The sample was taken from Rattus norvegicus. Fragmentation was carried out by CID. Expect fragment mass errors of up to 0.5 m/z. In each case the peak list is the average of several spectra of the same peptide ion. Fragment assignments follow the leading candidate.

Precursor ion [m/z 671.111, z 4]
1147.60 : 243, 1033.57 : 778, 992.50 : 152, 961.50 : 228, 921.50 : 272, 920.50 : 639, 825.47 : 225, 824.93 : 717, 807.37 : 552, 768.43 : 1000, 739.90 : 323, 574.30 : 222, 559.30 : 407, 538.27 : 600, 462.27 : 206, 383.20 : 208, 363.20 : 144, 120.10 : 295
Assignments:
y4+ 462.27
y5+ 559.30
y8+ 961.50
y10+ 1147.60
y13++ 739.90
y15++ 824.93
b5+ 538.27
b8+ 807.37
b9+ 920.50
b10+ 1033.57
y10++ or b11++ 574.30
imm F 120.10
b9+ isotope 921.50
Proposed peptide: VVAHMPGDIIIGALFSVHHQPTVDK
ID confidence: 90%
Modifications: none
Elemental formula: C122H193N33O33S
Order not fixed by the main ion series: V1-M5, P6-D8, I11-G12, A13-F15, S16-V17, H18-Q20, T22-K25